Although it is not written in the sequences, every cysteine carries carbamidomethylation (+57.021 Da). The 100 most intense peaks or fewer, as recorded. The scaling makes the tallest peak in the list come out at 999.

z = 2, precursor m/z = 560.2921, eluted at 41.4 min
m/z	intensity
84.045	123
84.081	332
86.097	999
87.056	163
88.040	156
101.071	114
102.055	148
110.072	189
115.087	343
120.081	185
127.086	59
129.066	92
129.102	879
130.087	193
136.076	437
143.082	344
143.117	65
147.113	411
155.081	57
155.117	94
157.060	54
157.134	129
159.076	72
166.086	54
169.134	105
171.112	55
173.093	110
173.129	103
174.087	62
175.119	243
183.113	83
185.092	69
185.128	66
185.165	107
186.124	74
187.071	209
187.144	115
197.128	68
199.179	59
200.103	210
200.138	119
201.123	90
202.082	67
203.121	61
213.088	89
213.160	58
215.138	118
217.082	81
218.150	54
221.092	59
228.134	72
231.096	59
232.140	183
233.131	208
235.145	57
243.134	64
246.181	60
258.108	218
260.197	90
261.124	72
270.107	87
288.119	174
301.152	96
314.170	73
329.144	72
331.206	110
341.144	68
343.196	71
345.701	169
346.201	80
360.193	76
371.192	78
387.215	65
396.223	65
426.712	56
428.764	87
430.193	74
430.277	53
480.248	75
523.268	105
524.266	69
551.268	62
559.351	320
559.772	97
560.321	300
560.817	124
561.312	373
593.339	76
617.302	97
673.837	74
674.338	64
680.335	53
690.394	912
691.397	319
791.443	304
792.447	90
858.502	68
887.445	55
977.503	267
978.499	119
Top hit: no reliable match

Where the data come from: Enzyme: trypsin.